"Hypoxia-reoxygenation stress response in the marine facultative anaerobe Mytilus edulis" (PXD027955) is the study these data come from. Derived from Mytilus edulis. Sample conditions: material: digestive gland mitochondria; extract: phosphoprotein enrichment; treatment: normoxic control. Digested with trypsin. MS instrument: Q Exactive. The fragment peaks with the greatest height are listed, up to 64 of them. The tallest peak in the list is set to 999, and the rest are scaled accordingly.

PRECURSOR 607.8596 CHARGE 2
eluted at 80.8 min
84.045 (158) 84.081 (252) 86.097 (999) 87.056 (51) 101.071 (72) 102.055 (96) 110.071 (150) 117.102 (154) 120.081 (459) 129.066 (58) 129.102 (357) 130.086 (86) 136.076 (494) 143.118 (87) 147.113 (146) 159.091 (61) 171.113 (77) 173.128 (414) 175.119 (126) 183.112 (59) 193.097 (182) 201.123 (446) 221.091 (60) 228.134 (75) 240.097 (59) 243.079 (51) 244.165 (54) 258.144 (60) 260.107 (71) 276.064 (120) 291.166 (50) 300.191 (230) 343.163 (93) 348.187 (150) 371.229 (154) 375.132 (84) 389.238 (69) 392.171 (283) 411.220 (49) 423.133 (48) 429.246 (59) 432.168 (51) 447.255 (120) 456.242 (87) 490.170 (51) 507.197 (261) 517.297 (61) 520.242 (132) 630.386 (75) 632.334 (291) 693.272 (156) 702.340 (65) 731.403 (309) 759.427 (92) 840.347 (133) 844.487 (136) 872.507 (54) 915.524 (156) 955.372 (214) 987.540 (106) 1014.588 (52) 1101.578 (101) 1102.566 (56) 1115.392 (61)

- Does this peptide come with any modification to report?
  None to report.

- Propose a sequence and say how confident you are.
  SLVAIVGQVGSGK
Certainty: confident
Alternatives: none close

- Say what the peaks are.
  84.045 imm. Q-NH3, 84.081 imm. K-NH3, 86.097 imm. L/I, 101.071 imm. Q, 129.102 y1-H2O, 130.086 y1-NH3, 143.118 int(VA-CO), 147.113 y1, 171.113 int(VA), 173.128 a2, 183.112 b2-H2O, 201.123 b2, 291.166 y3, 300.191 b3, 348.187 y4, 371.229 b4, 429.246 y5-H2O, 447.255 y5, 632.334 y7, 731.403 y8, 844.487 y9, 915.524 y10, 1014.588 y11
Likely interfering peptide: INDLELQLEK (2+), giving 228.134 b2, 343.163 b3, 389.238 y3, 456.242 b4, 517.297 y4, 759.427 y6, 872.507 y7, 987.540 y8, 1101.578 y9